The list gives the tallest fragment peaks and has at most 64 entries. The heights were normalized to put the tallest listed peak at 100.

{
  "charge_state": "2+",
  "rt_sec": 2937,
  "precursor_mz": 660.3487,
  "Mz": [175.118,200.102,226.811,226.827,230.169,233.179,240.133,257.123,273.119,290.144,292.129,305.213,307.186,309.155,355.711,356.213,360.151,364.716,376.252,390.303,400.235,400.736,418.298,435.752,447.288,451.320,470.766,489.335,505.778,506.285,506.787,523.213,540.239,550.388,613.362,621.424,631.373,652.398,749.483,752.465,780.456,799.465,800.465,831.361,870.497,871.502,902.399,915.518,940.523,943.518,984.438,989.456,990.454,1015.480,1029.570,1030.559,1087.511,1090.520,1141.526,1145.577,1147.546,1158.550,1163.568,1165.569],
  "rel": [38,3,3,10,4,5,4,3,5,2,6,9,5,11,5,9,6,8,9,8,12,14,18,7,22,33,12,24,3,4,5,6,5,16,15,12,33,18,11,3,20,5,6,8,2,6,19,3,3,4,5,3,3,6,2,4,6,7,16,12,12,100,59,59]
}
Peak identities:
mz,ion
175.118,y1
273.119,y2-NH3
290.144,y2
305.213,whole tag
360.151,y3-NH3
390.303,a1
418.298,b1
489.335,b2
523.213,y4-NH3
540.239,y4
652.398,b3
752.465,a4
780.456,b4
831.361,y6
902.399,y7
915.518,a5
943.518,b5
1030.559,b6
1145.577,b7
Peptide: (tmtpro)-LAYQYSDR
Match probability: 99%
Precursor error: -1.0 ppm
Explained intensity: 27%
Cleavages seen: 7 of 7
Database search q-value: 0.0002
Precursor neutral mass: 1318.683 Da
Order not shown by the fragments: none
Probably co-isolated: (tmtpro)-AAPSPAASAAQGAAVK(tmtpro) (3+, m/z 659.39): b2 447.288, y1 451.320, y2 550.388, y3 621.424, b4 631.373, y5 749.483, b6 799.465, b7 870.497

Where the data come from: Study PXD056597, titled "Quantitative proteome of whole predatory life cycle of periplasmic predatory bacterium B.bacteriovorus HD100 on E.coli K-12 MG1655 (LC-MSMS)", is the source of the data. This sample is of Bdellovibrio bacteriovorus HD100 origin. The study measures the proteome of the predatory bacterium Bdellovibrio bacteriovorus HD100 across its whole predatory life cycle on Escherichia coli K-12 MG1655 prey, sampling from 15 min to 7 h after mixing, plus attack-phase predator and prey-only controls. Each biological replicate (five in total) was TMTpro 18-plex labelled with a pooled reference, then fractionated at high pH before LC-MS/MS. The digesting enzyme was trypsin. Run on Orbitrap Fusion Lumos.